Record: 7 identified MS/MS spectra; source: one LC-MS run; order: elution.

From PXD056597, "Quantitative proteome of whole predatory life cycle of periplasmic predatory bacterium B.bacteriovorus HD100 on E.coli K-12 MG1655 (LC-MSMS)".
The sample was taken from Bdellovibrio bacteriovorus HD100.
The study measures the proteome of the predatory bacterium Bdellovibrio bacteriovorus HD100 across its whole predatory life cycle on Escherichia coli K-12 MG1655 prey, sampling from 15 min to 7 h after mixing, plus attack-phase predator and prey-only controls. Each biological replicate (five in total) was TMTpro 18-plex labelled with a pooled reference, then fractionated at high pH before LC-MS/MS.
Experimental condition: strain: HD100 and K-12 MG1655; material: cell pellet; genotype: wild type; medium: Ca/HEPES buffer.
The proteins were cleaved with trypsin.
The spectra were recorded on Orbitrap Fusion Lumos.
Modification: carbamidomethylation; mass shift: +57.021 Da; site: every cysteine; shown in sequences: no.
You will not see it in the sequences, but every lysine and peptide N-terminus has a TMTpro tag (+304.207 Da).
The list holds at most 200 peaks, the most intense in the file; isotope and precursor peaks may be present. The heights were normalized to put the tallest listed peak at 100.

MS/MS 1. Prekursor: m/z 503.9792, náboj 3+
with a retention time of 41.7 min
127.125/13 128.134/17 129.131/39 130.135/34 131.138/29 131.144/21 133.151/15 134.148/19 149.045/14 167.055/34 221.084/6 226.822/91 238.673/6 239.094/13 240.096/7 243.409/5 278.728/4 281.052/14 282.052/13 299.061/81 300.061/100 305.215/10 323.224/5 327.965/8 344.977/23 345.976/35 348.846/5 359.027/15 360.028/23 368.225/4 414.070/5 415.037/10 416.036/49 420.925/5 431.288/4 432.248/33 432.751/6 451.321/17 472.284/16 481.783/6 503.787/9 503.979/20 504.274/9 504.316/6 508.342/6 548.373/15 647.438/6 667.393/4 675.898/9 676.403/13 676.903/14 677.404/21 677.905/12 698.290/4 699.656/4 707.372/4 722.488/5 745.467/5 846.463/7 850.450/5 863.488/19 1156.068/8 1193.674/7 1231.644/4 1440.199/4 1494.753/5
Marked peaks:
129.131 tag reporter
130.135 tag reporter
432.248 b5²⁺
131.138 tag reporter
131.144 tag reporter
503.979 precursor³⁺
134.148 tag reporter
863.488 b5
451.321 y1
128.134 tag reporter
548.373 y2
133.151 tag reporter
127.125 tag reporter
305.215 tag ion
846.463 b5-NH3
504.316 precursor³⁺+i
481.783 b6²⁺
432.751 b5²⁺+i
647.438 y3
Best hit: LSDSRVPK (0.90)
Share of listed intensity explained: 31%
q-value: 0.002

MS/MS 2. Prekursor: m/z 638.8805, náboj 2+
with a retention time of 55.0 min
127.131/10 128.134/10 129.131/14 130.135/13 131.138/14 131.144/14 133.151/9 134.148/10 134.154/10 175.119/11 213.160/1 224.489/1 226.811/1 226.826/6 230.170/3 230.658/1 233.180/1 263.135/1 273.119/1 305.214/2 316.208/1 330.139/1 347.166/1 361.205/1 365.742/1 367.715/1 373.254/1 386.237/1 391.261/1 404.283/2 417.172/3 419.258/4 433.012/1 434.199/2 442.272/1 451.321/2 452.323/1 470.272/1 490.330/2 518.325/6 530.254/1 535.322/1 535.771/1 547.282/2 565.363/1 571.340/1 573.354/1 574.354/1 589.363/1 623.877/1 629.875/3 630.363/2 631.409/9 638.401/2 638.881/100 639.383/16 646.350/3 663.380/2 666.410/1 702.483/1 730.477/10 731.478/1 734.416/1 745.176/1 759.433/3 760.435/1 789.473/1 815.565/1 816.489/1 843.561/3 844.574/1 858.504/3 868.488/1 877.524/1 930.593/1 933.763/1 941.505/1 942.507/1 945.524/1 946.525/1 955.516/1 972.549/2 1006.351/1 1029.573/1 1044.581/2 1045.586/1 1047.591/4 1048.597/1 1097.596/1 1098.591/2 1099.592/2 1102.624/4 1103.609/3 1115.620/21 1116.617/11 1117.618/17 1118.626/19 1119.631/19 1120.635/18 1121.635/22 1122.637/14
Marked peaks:
638.881 precursor²⁺
639.383 precursor²⁺+i
129.131 tag reporter
131.144 tag reporter
131.138 tag reporter
130.135 tag reporter
175.119 y1
134.154 tag reporter
127.131 tag reporter
730.477 b4
134.148 tag reporter
128.134 tag reporter
133.151 tag reporter
631.409 b3
518.325 b2
419.258 b1
759.433 y7
858.504 y8
417.172 y4-NH3
629.875 precursor-H2O²⁺
646.350 y6
843.561 b5
434.199 y4
630.363 precursor-NH3²⁺
547.282 y5
305.214 tag ion
490.330 a2
330.139 y3-NH3
530.254 y5-NH3
273.119 y2-NH3
347.166 y3
930.593 b6
391.261 a1
702.483 a4
731.478 b4+i
760.435 y7+i
815.565 a5
Best hit: NVIVISGDR (0.99)
Share of listed intensity explained: 59%
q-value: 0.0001

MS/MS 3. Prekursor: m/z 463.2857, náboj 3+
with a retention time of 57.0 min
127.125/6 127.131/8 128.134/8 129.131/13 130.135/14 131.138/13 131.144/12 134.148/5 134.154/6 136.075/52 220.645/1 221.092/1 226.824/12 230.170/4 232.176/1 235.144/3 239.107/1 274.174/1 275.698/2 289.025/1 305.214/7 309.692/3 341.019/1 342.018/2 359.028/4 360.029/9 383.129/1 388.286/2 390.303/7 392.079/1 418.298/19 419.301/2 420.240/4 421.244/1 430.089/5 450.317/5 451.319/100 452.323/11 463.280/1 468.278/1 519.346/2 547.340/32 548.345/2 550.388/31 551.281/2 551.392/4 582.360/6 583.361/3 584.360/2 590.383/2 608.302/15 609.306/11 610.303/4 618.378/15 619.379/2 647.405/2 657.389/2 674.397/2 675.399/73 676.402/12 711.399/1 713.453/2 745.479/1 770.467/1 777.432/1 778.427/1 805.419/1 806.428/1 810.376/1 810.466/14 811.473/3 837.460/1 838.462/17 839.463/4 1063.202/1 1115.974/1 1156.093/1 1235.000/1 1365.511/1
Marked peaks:
451.319 y1
675.399 b4
136.075 imm. Y
547.340 b2
550.388 y2
418.298 b1
838.462 b5
618.378 b3
810.466 a5
130.135 tag reporter
129.131 tag reporter
131.138 tag reporter
676.402 b4+i
131.144 tag reporter
452.323 y1+i
127.131 tag reporter
128.134 tag reporter
305.214 tag ion
390.303 a1
134.154 tag reporter
127.125 tag reporter
134.148 tag reporter
551.392 y2+i
839.463 b5+i
811.473 a5+i
619.379 b3+i
647.405 a4
590.383 a3
519.346 a2
548.345 b2+i
657.389 b4-H2O
419.301 b1+i
275.698 y2²⁺
713.453 y3
770.467 y4
221.092 internal-GY
Best hit: IEAGYVK (0.99)
Share of listed intensity explained: 81%
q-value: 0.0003

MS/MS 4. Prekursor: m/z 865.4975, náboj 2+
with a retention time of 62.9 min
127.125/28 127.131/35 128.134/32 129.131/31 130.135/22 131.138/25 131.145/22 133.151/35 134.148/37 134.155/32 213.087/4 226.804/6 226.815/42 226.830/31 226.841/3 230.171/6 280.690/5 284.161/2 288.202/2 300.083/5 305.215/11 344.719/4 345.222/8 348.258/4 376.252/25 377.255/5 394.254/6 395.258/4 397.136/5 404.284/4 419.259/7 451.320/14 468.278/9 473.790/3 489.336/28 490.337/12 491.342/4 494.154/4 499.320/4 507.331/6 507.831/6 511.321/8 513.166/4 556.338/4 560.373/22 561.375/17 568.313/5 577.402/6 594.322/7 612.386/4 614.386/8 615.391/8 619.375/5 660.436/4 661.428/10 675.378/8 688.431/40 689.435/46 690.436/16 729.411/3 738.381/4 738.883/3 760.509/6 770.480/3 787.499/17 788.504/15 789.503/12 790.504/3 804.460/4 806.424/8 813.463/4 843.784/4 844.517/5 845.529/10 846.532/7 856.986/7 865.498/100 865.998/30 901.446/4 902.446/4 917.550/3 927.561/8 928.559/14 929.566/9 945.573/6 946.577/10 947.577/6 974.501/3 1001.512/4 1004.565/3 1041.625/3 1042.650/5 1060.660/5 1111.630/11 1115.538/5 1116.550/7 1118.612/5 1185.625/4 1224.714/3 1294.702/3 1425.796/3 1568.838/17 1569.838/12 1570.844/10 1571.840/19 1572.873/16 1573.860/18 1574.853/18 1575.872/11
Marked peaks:
865.498 precursor²⁺
134.148 tag reporter
127.131 tag reporter
133.151 tag reporter
134.155 tag reporter
128.134 tag reporter
129.131 tag reporter
865.998 precursor²⁺+i
127.125 tag reporter
131.138 tag reporter
131.145 tag reporter
130.135 tag reporter
1111.630 y10
305.215 tag ion
419.259 b1
856.986 precursor-NH3²⁺
619.375 b3
1118.612 b8
813.463 y7
612.386 y5
804.460 b5
1425.796 b11-NH3
917.550 b6
1004.565 b7
1224.714 y11
1294.702 y12-NH3
288.202 y2
Best hit: NSIGQLSNPVQIR (0.90)
Share of listed intensity explained: 39%
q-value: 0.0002
Looks chimeric with: NMSTYVDYK, charge 2, m/z 864.96; its peaks: y1 451.320, y2 614.386, y3 729.411, b4 738.381, b5 901.446, b7 1115.538

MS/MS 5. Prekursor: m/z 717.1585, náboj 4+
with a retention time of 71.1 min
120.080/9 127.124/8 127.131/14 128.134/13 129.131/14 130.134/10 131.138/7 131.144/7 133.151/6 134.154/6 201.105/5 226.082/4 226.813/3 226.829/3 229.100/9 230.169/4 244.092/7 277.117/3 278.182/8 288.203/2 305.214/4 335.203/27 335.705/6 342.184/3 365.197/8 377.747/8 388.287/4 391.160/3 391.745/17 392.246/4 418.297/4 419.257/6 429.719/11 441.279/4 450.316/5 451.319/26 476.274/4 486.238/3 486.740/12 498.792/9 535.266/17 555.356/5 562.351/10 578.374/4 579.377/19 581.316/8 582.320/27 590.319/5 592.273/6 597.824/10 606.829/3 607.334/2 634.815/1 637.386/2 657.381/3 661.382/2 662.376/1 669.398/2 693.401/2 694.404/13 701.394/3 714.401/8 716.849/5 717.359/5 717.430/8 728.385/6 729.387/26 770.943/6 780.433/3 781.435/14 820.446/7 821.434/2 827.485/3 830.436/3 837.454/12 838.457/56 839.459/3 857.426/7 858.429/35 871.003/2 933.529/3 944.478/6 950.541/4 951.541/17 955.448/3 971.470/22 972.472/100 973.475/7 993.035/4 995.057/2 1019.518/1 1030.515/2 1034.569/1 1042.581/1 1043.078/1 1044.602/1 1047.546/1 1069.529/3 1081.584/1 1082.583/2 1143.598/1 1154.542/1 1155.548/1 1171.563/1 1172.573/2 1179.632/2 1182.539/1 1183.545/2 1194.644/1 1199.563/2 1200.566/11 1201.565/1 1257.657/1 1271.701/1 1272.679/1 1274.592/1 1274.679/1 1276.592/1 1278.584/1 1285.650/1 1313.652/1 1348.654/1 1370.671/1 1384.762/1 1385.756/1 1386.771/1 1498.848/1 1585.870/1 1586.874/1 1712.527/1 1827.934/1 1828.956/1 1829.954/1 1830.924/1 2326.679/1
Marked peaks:
335.203 b3²⁺
451.319 y1
391.745 b4²⁺
127.131 tag reporter
129.131 tag reporter
128.134 tag reporter
130.134 tag reporter
597.824 b8-H2O²⁺
498.792 b6²⁺
127.124 tag reporter
714.401 y7²⁺
278.182 b2²⁺
131.138 tag reporter
131.144 tag reporter
133.151 tag reporter
770.943 y8²⁺
134.154 tag reporter
335.705 b3²⁺+i
555.356 b2
305.214 tag ion
418.297 b1
392.246 b4²⁺+i
441.279 b5²⁺
993.035 y12²⁺
606.829 b8²⁺
657.381 y6²⁺
827.485 y9²⁺
871.003 y10²⁺
669.398 b3
637.386 y3
607.334 b8²⁺+i
1194.644 b8-H2O
Best hit: LHNLVDESLLNDEKDAK (0.99)
Share of listed intensity explained: 28%
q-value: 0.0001

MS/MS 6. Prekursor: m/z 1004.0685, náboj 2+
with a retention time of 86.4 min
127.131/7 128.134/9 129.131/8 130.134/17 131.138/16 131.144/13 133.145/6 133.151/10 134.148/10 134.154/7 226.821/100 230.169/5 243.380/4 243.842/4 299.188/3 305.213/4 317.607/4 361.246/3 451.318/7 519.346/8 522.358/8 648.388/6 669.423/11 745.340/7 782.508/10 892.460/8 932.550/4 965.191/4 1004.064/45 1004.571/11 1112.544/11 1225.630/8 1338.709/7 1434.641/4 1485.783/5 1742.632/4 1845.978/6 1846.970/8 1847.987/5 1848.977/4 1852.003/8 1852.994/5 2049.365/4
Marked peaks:
1004.064 precursor²⁺
130.134 tag reporter
131.138 tag reporter
131.144 tag reporter
1004.571 precursor²⁺+i
1112.544 b7
669.423 y3
134.148 tag reporter
782.508 y4
133.151 tag reporter
128.134 tag reporter
129.131 tag reporter
519.346 b2
1225.630 b8
522.358 y2
892.460 b5
451.318 y1
127.131 tag reporter
1338.709 b9
134.154 tag reporter
133.145 tag reporter
648.388 b3
1485.783 b10
305.213 tag ion
Best hit: TLEEDYGILFAK (0.99)
Share of listed intensity explained: 57%
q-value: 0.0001

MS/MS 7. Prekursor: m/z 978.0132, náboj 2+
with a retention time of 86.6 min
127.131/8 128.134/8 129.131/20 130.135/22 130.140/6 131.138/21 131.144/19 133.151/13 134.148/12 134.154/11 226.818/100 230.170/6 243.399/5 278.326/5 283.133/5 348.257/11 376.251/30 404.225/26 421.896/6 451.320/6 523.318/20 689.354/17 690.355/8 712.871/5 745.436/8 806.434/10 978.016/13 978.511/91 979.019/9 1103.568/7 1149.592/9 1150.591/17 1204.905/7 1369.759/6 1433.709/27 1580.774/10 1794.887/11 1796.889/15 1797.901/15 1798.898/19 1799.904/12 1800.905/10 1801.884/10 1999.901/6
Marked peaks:
376.251 b1
404.225 y3
130.135 tag reporter
131.138 tag reporter
523.318 b2
129.131 tag reporter
131.144 tag reporter
689.354 y6
133.151 tag reporter
978.016 precursor²⁺
134.148 tag reporter
134.154 tag reporter
348.257 a1
806.434 b5
1149.592 y10
690.355 y6+i
128.134 tag reporter
127.131 tag reporter
130.140 tag reporter
Best hit: AFPADFIAEGLDQTR (0.90)
Share of listed intensity explained: 40%
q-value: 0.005